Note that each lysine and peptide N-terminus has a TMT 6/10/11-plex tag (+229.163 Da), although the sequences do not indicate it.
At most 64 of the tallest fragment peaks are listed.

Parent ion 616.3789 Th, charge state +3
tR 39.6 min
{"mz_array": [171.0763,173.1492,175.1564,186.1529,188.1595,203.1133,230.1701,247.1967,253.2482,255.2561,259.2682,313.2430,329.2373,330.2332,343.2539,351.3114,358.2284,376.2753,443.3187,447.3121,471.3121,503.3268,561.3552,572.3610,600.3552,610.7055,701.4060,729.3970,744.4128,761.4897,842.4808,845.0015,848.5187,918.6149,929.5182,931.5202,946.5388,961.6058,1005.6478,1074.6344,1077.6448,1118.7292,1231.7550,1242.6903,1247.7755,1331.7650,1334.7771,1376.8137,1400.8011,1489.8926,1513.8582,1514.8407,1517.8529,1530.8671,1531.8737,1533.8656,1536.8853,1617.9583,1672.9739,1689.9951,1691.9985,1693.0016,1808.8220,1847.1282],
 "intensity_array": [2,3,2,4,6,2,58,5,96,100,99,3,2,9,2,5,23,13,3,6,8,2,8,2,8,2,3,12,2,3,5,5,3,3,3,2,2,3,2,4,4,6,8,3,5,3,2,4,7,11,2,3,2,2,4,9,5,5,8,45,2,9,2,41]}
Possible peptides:
#1 QLEELSKNAK, probability 0.50
#2 QIEELSKNAK, probability 0.50
Leucine and isoleucine cannot be told apart here.
Assigned peaks for the first candidate:
230.1701  tag ion
330.2332  a1
358.2284  b1
376.2753  y1
443.3187  a2
447.3121  y2
471.3121  b2
503.3268  y5^2+
561.3552  y3
572.3610  a3
600.3552  b3
610.7055  p-NH3^3+
701.4060  a4
729.3970  b4
842.4808  b5
918.6149  y4
929.5182  b6
1005.6478  y5
1118.7292  y6
1247.7755  y7
1376.8137  y8
1400.8011  b8
1489.8926  y9
1847.1282  p

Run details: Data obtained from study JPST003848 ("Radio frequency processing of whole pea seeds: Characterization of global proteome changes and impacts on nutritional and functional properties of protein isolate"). Source organism: Lathyrus oleraceus subsp. oleraceus. The sample: material: seed protein isolate. The sample was digested using trypsin. The instrument used was Q Exactive.